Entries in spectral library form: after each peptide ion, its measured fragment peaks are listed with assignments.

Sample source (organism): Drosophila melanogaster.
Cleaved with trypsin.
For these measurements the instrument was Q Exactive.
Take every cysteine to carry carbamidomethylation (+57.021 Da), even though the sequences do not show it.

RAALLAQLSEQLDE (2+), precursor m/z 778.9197
[
* 1294.750 (46) "b12"
* 1266.758 (33) "a12"
* 1181.666 (177) "b11"
* 1153.671 (39) "a11"
* 1053.606 (157) "b10"
* 1025.613 (31) "a10"
* 924.563 (112) "b9"
* 906.554 (25) "b9-H2O"
* 837.532 (197) "b8"
* 809.538 (74) "a8"
* 724.448 (210) "b7"
* 696.455 (25) "a7"
* 647.878 (35) "b12^2"
* 596.389 (104) "b6"
* 525.352 (121) "b5"
* 518.304 (31) "b10-H2O^2"
* 486.219 (31) "y4-H2O"
* 462.787 (32) "b9^2"
* 458.225 (48) "internal QLSE"
* 453.780 (42) "b9-H2O^2"
* 419.270 (50) "b8^2"
* 412.267 (60) "b4"
* 376.172 (33) "y3"
* 362.726 (36) "b7^2"
* 357.176 (32) "internal QLD"
* 345.140 (77) "internal SEQ"
* 321.243 (58)
* 303.232 (36)
* 299.183 (28) "b3"
* 277.216 (678)
* 275.237 (45)
* 263.086 (100) "y2"
* 259.206 (91)
* 258.109 (27)
* 255.159 (26)
* 245.076 (35) "y2-H2O"
* 242.150 (27)
* 240.098 (42)
* 235.133 (32)
* 235.108 (59)
* 233.190 (375)
* 229.119 (62)
* 221.138 (33)
* 217.082 (49)
* 211.133 (29)
* 209.117 (59)
* 201.124 (32)
* 193.123 (51)
* 191.107 (65)
* 177.112 (271)
* 175.097 (97)
* 167.107 (36)
* 165.091 (137)
* 163.112 (30)
* 149.096 (61)
* 148.061 (45) "y1"
* 147.081 (110)
* 136.076 (32)
* 133.086 (999)
* 131.071 (137)
* 129.102 (62)
* 121.065 (126)
* 120.081 (62)
* 117.091 (33)
]
Est. probability: 0.99

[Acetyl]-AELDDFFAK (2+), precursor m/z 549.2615
[
* 984.460 (63) "y8"
* 966.448 (58)
* 855.426 (369) "y7"
* 742.342 (717) "y6"
* 724.325 (59) "y6-H2O"
* 719.377 (49)
* 627.315 (253) "y5"
* 602.243 (52)
* 600.790 (43)
* 596.234 (54)
* 531.250 (137)
* 525.200 (97) "internal DDFF"
* 513.237 (329)
* 512.288 (298) "y4"
* 491.212 (55) "internal LDDF"
* 489.292 (41)
* 463.220 (42)
* 455.179 (124)
* 439.262 (41)
* 437.265 (121)
* 435.280 (68)
* 419.254 (276)
* 417.261 (50)
* 410.173 (62) "internal DFF"
* 378.130 (302) "internal DDF"
* 365.219 (286) "y3"
* 357.279 (147)
* 356.181 (41) "b3"
* 344.146 (110) "internal LDD"
* 340.150 (43)
* 328.184 (35) "a3"
* 313.695 (59)
* 295.144 (46) "internal FF"
* 291.683 (42)
* 263.104 (57) "internal DF"
* 243.098 (462) "b2"
* 231.062 (65) "internal DD"
* 225.123 (95)
* 218.150 (393) "y2"
* 215.139 (144)
* 201.124 (62) "y2-NH3"
* 200.140 (50) "y2-H2O"
* 197.129 (267)
* 177.112 (132)
* 169.134 (39)
* 157.084 (52)
* 147.113 (268) "y1"
* 136.076 (70)
* 135.091 (76)
* 133.086 (664)
* 130.086 (95) "y1-NH3"
* 130.050 (59)
* 129.103 (207) "y1-H2O"
* 120.081 (320) "immonium F"
* 114.055 (733) "b1"
* 110.072 (84)
* 102.055 (999) "immonium E"
* 91.064 (47)
* 89.060 (854)
* 87.045 (110)
* 86.097 (605) "immonium L/I"
* 86.061 (204) "a1"
* 84.081 (164) "immonium K-NH3"
* 84.045 (262) "immonium E-H2O"
]
Est. probability: 0.99